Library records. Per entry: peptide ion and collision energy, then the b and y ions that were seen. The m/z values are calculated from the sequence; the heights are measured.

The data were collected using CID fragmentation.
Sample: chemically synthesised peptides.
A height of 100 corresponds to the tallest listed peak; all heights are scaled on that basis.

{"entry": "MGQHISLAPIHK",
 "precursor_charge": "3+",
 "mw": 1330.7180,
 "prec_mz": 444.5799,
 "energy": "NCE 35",
 "peaks": [[147.113, 1, "y_1"], [189.069, 1, "b_2"], [247.658, 10, "y_4++"], [283.176, 4, "y_5++"], [284.172, 4, "y_2"], [327.655, 3, "b_6++"], [339.719, 2, "y_6++"], [383.235, 3, "y_7++"], [384.197, 4, "b_7++"], [397.256, 5, "y_3"], [419.716, 13, "b_8++"], [454.187, 4, "b_4"], [494.309, 40, "y_4"], [508.306, 5, "y_9++"], [565.346, 11, "y_5"], [567.271, 2, "b_5"], [572.335, 2, "y_10++"], [593.313, 7, "b_11++"], [600.846, 100, "y_11++"], [654.303, 3, "b_6"], [678.430, 7, "y_6"], [765.462, 7, "y_7"], [767.387, 5, "b_7"], [838.424, 7, "b_8"]]}

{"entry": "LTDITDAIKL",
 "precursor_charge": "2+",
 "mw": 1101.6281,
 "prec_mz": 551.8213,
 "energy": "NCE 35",
 "peaks": [[215.139, 26, "b_2"], [260.197, 56, "y_2"], [330.166, 18, "b_3"], [330.700, 2, "y_6++"], [373.281, 5, "y_3"], [443.250, 18, "b_4"], [444.318, 12, "y_4"], [486.274, 22, "b_9++"], [495.279, 10, "y_9++"], [544.298, 7, "b_5"], [559.345, 11, "y_5"], [659.325, 8, "b_6"], [660.393, 55, "y_6"], [730.362, 12, "b_7"], [773.477, 17, "y_7"], [843.446, 98, "b_8"], [888.504, 100, "y_8"], [971.541, 19, "b_9"], [989.551, 11, "y_9"]]}

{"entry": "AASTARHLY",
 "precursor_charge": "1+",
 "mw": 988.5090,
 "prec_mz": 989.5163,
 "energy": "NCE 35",
 "peaks": [[295.165, 1, "y_2"], [331.161, 1, "b_4"], [402.198, 4, "b_5"], [432.224, 15, "y_3"], [558.299, 89, "b_6"], [588.325, 8, "y_4"], [659.362, 11, "y_5"], [695.358, 27, "b_7"], [760.410, 8, "y_6"], [808.442, 100, "b_8"], [847.442, 11, "y_7"], [918.479, 3, "y_8"]]}

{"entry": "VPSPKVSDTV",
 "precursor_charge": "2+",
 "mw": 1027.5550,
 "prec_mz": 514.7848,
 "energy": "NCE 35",
 "peaks": [[197.128, 8, "b_2"], [219.134, 3, "y_2"], [284.160, 4, "b_3"], [373.208, 2, "y_7++"], [416.724, 4, "y_8++"], [456.245, 21, "b_9++"], [465.251, 100, "y_9++"], [608.377, 2, "b_6"], [648.356, 1, "y_6"], [745.409, 16, "y_7"], [810.436, 5, "b_8"], [832.441, 22, "y_8"], [911.483, 8, "b_9"], [929.494, 4, "y_9"]]}

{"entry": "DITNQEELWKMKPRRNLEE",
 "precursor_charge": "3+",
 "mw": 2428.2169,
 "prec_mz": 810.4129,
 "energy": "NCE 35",
 "peaks": [[330.166, 1, "b_3"], [444.209, 1, "b_4"], [457.246, 4, "y_7++"], [521.294, 3, "y_8++"], [572.267, 1, "b_5"], [586.814, 6, "y_9++"], [650.861, 12, "y_10++"], [660.331, 3, "y_5"], [694.829, 10, "b_11++"], [701.310, 9, "b_6"], [743.901, 13, "y_11++"], [758.877, 1, "b_12++"], [800.443, 10, "y_12++"], [864.964, 32, "y_13++"], [913.485, 1, "y_7"], [929.486, 56, "y_14++"], [943.437, 1, "b_8"], [993.515, 34, "y_15++"], [1020.526, 1, "b_16++"], [1050.536, 54, "y_16++"], [1077.068, 4, "b_17++"], [1101.060, 100, "y_17++"]]}

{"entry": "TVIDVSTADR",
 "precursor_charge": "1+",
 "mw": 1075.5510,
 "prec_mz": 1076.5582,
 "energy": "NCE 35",
 "peaks": [[361.183, 1, "y_3"], [429.234, 2, "b_4"], [528.303, 1, "b_5"], [549.263, 5, "y_5"], [648.331, 100, "y_6"], [763.358, 4, "y_7"], [876.442, 1, "y_8"]]}

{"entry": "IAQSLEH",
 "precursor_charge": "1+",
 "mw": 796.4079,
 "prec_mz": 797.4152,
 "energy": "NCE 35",
 "peaks": [[285.119, 51, "y_2"], [313.187, 38, "b_3"], [398.203, 35, "y_3"], [400.219, 18, "b_4"], [485.235, 75, "y_4"], [513.303, 51, "b_5"], [613.294, 27, "y_5"], [642.346, 100, "b_6"], [684.331, 22, "y_6"]]}

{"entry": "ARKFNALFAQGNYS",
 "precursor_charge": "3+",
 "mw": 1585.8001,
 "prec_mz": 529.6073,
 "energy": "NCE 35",
 "peaks": [[269.113, 5, "y_2"], [401.240, 6, "b_7++"], [440.178, 9, "y_4"], [474.774, 7, "b_8++"], [503.309, 1, "b_4"], [510.293, 9, "b_9++"], [568.236, 1, "y_5"], [574.322, 23, "b_10++"], [602.833, 4, "b_11++"], [639.273, 1, "y_6"], [659.854, 33, "b_12++"], [741.386, 100, "b_13++"]]}

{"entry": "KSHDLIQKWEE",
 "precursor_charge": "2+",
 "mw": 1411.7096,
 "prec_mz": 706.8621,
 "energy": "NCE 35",
 "peaks": [[216.134, 2, "b_2"], [277.103, 2, "y_2"], [353.193, 3, "b_3"], [463.182, 13, "y_3"], [468.220, 14, "b_4"], [475.775, 4, "b_8++"], [568.814, 26, "b_9++"], [581.304, 11, "b_5"], [591.277, 19, "y_4"], [599.299, 19, "y_9++"], [633.336, 100, "b_10++"], [642.815, 25, "y_10++"], [694.388, 26, "b_6"], [719.336, 8, "y_5"], [822.447, 22, "b_7"], [832.420, 12, "y_6"], [945.504, 19, "y_7"], [950.542, 31, "b_8"], [1060.531, 10, "y_8"], [1136.621, 10, "b_9"], [1197.590, 6, "y_9"], [1265.664, 1, "b_10"], [1284.622, 5, "y_10"]]}